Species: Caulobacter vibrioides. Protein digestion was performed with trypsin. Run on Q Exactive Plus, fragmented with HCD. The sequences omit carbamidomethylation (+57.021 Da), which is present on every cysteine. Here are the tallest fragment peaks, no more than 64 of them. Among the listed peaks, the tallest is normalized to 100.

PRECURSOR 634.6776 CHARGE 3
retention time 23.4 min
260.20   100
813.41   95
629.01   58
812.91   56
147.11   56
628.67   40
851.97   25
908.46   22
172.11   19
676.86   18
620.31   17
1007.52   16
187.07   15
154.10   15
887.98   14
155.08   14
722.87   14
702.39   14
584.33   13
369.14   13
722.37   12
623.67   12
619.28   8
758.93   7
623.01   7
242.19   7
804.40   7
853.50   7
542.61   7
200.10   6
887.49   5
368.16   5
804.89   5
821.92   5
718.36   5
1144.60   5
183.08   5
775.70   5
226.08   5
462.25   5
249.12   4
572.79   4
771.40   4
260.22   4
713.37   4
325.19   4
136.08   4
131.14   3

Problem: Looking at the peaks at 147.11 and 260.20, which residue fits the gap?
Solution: For a gap of 113.09, the match is leucine or isoleucine (L/I), with residue mass 113.08.

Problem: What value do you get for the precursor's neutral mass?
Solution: Neutral mass = 3 × (m/z − 1.00728) = 1901.011 Da.

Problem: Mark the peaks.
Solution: y1 +K 147.11; y2 +L 260.20; y4 +SD 462.25; y10++ 584.33; y12++ +HV 702.39; y13++ +L 758.93; y15++ +GE 851.97; y16++ +A 887.49; b2 +QA 200.10; b15++ 821.92; y2-H2O 242.19; b2-NH3 183.08; b4-H2O 368.16; b4-NH3 369.14; b6-NH3 619.28; b7-NH3 718.36; b11-NH3++ 620.31; b12-NH3++ 676.86; b15-H2O++ 812.91; b15-NH3++ 813.41; a2 172.11; precursor-H2O+++ 628.67; precursor-NH3+++ 629.01; internal GE 187.07

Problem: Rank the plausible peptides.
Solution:
#1 QAGELHVHRVELASDLK	0.99